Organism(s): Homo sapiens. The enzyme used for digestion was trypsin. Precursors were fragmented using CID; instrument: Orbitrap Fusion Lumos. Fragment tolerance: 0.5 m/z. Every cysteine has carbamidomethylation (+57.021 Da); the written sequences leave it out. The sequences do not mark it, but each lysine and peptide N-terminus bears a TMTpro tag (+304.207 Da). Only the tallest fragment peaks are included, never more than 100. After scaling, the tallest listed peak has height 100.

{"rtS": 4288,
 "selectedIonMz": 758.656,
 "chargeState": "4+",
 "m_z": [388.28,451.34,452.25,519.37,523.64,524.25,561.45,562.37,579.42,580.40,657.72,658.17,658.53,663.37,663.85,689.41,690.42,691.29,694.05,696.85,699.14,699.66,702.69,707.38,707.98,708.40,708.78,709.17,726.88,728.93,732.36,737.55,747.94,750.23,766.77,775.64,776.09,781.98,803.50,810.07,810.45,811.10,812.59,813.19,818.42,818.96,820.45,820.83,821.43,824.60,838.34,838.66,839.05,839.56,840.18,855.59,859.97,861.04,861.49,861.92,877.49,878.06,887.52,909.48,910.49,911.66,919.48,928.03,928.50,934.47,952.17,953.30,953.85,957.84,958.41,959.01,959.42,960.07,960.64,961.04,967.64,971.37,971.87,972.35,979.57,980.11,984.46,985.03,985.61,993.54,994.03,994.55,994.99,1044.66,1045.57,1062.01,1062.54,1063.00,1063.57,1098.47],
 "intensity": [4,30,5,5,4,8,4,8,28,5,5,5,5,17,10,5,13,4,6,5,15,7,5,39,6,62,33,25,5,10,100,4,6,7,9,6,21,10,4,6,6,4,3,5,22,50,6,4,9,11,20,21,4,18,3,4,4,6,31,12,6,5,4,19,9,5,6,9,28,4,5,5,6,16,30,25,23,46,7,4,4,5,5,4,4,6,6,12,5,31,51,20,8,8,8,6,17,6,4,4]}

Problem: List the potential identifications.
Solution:
#1 TIPWLENRVPENTMHAMQQK (confident)

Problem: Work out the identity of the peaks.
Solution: [(451.34, "y(1)"), (452.25, "y(1)+i"), (519.37, "b(2)"), (562.37, "y(2)-NH3"), (579.42, "y(2)"), (580.40, "y(2)+i"), (663.37, "y(14)³⁺"), (690.42, "y(3)-NH3"), (691.29, "y(3)-NH3+i"), (707.38, "y(3)"), (708.40, "b(15)³⁺"), (732.36, "b(16)³⁺"), (818.42, "b(18)³⁺"), (821.43, "y(4)-NH3"), (838.66, "y(18)³⁺ or y(4)"), (861.49, "b(19)³⁺"), (877.49, "b(12)²⁺"), (909.48, "y(5)"), (910.49, "y(5)+i"), (928.03, "b(13)²⁺"), (993.54, "b(14)²⁺"), (1044.66, "b(6)"), (1062.54, "b(15)²⁺")]

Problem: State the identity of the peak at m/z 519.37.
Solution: m/z 519.37 is labelled b(2), which refers to the first 2 residues (TI), charge 1+.

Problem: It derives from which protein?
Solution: Alpha-actinin-1 (ACTN1, P12814), residues 293 to 312.

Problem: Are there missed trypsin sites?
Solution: 1, located after R8.

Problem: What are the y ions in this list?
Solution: y1, y2, y3, y5 and y14.